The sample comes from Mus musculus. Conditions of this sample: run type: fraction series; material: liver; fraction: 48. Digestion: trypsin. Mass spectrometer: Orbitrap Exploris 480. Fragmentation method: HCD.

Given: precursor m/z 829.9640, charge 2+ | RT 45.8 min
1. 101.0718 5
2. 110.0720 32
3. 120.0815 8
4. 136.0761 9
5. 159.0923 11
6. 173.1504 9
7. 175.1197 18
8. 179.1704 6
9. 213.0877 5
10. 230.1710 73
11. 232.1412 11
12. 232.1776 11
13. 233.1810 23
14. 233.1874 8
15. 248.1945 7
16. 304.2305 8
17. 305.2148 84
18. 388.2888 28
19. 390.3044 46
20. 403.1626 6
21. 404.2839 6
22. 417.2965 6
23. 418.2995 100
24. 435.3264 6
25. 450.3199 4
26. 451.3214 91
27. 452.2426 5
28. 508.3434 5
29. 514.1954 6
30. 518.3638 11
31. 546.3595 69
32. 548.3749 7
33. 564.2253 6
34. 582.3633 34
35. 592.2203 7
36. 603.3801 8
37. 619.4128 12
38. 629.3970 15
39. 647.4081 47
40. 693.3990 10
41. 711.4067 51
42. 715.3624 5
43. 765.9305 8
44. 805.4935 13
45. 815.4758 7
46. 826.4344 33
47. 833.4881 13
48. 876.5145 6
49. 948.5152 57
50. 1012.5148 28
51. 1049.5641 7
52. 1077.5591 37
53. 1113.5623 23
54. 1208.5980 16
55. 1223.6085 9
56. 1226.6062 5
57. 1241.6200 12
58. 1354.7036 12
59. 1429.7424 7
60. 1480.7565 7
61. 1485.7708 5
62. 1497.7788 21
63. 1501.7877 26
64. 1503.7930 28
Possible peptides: {"(tmtpro)-LQTWDEMK(tmtpro)": "99%"}
Modifications: a TMTpro tag on the N-terminus and a TMTpro tag on K8 | Theoretical neutral mass: 1657.8995 Da | Precursor error: +8.4 ppm | Bond coverage: 7 of 7 | Protein match: Antiviral innate immune response receptor RIG-I (Rigi, Q6Q899) | Species: Mus musculus | Measured neutral mass: 1657.913 Da | Order not fixed by the main ion series: none
Peak annotations:
1. 101.0718 5 Q immonium
2. 110.0720 32 n/a
3. 120.0815 8 n/a
4. 136.0761 9 n/a
5. 159.0923 11 W immonium
6. 173.1504 9 n/a
7. 175.1197 18 n/a
8. 179.1704 6 n/a
9. 213.0877 5 n/a
10. 230.1710 73 n/a
11. 232.1412 11 n/a
12. 232.1776 11 n/a
13. 233.1810 23 n/a
14. 233.1874 8 n/a
15. 248.1945 7 n/a
16. 304.2305 8 n/a
17. 305.2148 84 whole tag
18. 388.2888 28 n/a
19. 390.3044 46 a(1)
20. 403.1626 6 int(TWD)
21. 404.2839 6 n/a
22. 417.2965 6 n/a
23. 418.2995 100 b(1)
24. 435.3264 6 n/a
25. 450.3199 4 n/a
26. 451.3214 91 y(1)
27. 452.2426 5 n/a
28. 508.3434 5 n/a
29. 514.1954 6 n/a
30. 518.3638 11 a(2)
31. 546.3595 69 b(2)
32. 548.3749 7 n/a
33. 564.2253 6 n/a
34. 582.3633 34 y(2)
35. 592.2203 7 n/a
36. 603.3801 8 n/a
37. 619.4128 12 a(3)
38. 629.3970 15 b(3)-H2O
39. 647.4081 47 b(3)
40. 693.3990 10 y(3)-H2O
41. 711.4067 51 y(3)
42. 715.3624 5 n/a
43. 765.9305 8 n/a
44. 805.4935 13 a(4)
45. 815.4758 7 b(4)-H2O
46. 826.4344 33 y(4)
47. 833.4881 13 b(4)
48. 876.5145 6 n/a
49. 948.5152 57 b(5)
50. 1012.5148 28 y(5)
51. 1049.5641 7 a(6)
52. 1077.5591 37 b(6)
53. 1113.5623 23 y(6)
54. 1208.5980 16 b(7)
55. 1223.6085 9 y(7)-H2O
56. 1226.6062 5 n/a
57. 1241.6200 12 y(7)
58. 1354.7036 12 n/a
59. 1429.7424 7 n/a
60. 1480.7565 7 n/a
61. 1485.7708 5 n/a
62. 1497.7788 21 n/a
63. 1501.7877 26 n/a
64. 1503.7930 28 n/a